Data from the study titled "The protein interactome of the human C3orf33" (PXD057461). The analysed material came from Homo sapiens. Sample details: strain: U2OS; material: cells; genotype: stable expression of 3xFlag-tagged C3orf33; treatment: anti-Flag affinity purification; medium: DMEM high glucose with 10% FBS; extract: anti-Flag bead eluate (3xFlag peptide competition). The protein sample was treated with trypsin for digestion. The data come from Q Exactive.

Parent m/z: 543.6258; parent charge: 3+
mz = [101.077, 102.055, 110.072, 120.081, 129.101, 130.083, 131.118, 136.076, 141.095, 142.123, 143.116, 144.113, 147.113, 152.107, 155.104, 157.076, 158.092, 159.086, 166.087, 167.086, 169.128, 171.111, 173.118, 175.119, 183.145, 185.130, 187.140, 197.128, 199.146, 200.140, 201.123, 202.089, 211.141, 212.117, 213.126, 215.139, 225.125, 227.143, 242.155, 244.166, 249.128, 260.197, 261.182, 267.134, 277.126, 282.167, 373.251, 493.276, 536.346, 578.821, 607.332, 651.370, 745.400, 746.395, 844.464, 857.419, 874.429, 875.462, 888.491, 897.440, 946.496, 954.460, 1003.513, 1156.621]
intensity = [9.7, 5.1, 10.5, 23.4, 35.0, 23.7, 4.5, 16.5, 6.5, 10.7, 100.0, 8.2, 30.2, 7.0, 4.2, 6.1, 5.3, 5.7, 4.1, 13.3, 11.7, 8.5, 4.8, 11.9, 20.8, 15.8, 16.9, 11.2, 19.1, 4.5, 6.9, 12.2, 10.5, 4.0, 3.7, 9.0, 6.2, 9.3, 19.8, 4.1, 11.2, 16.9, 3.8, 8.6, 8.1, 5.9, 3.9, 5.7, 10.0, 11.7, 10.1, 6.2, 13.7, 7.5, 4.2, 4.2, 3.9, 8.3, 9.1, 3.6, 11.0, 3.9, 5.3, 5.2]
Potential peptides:
#1 (+57.02)-LTSNPLASHDYILK: very low, 25%
#2 another sequence or form: medium, 75%
Fragment assignments: {"110.072": "immonium H", "129.101": "y1-H2O", "136.076": "immonium Y", "143.116": "a1", "147.113": "y1", "171.111": "b1", "187.140": "y3 2+", "244.166": "a2", "260.197": "y2", "536.346": "y4", "578.821": "y10 2+", "651.370": "y5", "875.462": "y7", "946.496": "y8", "1156.621": "y10"}